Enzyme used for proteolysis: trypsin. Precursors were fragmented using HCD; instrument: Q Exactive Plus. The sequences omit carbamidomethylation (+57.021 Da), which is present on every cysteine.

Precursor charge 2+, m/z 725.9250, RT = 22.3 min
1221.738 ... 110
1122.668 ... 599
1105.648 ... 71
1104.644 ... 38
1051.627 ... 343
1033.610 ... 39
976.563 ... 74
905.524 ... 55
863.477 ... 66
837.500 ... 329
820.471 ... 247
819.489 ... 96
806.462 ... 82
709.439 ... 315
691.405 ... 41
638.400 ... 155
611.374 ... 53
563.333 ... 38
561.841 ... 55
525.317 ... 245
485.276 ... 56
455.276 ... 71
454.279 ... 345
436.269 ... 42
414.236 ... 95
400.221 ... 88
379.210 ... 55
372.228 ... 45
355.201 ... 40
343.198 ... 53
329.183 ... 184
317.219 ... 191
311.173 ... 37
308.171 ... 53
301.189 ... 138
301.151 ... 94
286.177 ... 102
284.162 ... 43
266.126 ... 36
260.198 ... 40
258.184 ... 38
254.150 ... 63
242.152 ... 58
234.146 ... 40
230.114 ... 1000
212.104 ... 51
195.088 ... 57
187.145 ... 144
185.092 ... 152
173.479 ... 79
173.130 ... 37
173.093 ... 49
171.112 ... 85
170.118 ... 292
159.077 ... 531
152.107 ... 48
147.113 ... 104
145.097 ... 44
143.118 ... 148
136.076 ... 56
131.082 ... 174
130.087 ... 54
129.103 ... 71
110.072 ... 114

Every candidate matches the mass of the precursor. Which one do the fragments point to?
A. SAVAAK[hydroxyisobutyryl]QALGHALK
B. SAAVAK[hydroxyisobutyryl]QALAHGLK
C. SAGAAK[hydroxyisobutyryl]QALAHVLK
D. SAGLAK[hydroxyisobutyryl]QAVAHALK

Which one? B, SAAVAK[hydroxyisobutyryl]QALAHGLK.

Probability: 90%
Annotated peaks: {"147.113": "y1", "260.198": "y2", "317.219": "y3", "454.279": "y4", "525.317": "y5", "638.400": "y6", "709.439": "y7", "837.500": "y8", "1051.627": "y9", "1122.668": "y10", "561.841": "y10++", "1221.738": "y11", "611.374": "y11++", "159.077": "b2", "230.114": "b3", "329.183": "b4", "400.221": "b5", "129.103": "y1-H2O", "130.087": "y1-NH3", "436.269": "y4-H2O", "820.471": "y8-NH3", "1105.648": "y10-NH3", "212.104": "b3-H2O", "311.173": "b4-H2O", "131.082": "a2", "301.189": "a4", "372.228": "a5", "143.118": "internal AV-CO", "171.112": "internal AV", "195.088": "internal HG", "242.152": "internal AAV", "258.184": "internal AK[hydroxyisobutyryl]-CO", "266.126": "internal AHG", "286.177": "internal AK[hydroxyisobutyryl]", "308.171": "internal HGL", "343.198": "internal K[hydroxyisobutyryl]Q", "379.210": "internal LAHG", "414.236": "internal AK[hydroxyisobutyryl]Q", "485.276": "internal AK[hydroxyisobutyryl]QA", "110.072": "Imm-H"}